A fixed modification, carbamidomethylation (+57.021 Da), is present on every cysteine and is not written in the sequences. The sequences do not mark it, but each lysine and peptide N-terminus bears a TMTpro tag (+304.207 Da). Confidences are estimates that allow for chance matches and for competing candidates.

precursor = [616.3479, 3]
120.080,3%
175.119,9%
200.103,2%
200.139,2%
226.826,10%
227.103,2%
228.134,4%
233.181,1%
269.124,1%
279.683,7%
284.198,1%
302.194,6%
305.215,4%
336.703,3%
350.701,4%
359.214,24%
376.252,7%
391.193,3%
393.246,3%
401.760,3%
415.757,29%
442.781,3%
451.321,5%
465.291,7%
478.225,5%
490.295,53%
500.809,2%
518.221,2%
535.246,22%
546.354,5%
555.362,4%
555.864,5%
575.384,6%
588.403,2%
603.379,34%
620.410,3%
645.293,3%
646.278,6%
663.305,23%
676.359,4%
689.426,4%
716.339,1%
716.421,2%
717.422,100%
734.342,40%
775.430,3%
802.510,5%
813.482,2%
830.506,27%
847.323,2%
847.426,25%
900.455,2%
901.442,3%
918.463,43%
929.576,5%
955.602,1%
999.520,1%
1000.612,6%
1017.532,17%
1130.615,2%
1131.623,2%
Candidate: ANINIVAIAQGSSER
Confidence: confident, 99%
Modifications: only the fixed ones
Calculated monoisotopic mass: 1846.0233 Da
Intensity explained: 77%
Backbone bonds with an ion: 13 of 14
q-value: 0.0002
Matched peaks: y1 = 175.119, internal AQ = 200.103, internal NI-28 = 200.139, internal NI = 228.134, internal IVA = 284.198, tag ion = 305.215, b1 = 376.252, y3 = 391.193, y4 = 478.225, b2 = 490.295, y5-17 = 518.221, y5 = 535.246, a3 = 575.384, b3 = 603.379, y6-18 = 645.293, y6-17 = 646.278, y6 = 663.305, a4 = 689.426, y7-18 = 716.339, b4 = 717.422, y7 = 734.342, a5 = 802.510, b5-17 = 813.482, b5 = 830.506, y8 = 847.426, y9-18 = 900.455, y9-17 = 901.442, y9 = 918.463, b6 = 929.576, y10-18 = 999.520, b7 = 1000.612, y10 = 1017.532, y11 = 1130.615, y11 isotope = 1131.623

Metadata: The protease used was trypsin. Instrument: Orbitrap Fusion Lumos.